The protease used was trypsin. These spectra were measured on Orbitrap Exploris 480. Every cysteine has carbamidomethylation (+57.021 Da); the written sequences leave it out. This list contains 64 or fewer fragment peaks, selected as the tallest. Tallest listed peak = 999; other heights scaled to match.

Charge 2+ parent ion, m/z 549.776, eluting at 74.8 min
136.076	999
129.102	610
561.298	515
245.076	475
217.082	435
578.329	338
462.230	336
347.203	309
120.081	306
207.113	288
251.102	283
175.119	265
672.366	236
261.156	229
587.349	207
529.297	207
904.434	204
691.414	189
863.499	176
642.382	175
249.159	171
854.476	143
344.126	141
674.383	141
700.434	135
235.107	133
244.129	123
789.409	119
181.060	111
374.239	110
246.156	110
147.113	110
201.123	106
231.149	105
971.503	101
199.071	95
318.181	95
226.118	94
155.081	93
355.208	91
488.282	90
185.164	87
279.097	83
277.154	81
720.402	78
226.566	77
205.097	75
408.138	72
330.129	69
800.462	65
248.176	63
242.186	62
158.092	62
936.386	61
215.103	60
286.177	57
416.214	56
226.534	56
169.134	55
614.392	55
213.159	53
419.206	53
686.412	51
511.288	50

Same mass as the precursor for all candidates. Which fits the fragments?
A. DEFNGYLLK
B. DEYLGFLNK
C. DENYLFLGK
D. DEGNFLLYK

B: DEYLGFLNK.

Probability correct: 99%
Explained peaks: 136.076 = immonium Y, 129.102 = y1-18, 561.298 = y5-17, 245.076 = b2, 217.082 = a2, 578.329 = y5, 120.081 = immonium F, 261.156 = y2, 691.414 = y6, 854.476 = y7, 674.383 = y6-17, 244.129 = y2-17, 374.239 = y3, 147.113 = y1, 318.181 = internal LGF, 408.138 = b3
Further peaks fit a co-eluting peptide: SFYIVLEAR, 2+, precursor 549.30. Ions: 175.119 = y1, 235.107 = b2, 246.156 = y2, 488.282 = y4, 587.349 = y5, 700.434 = y6, 863.499 = y7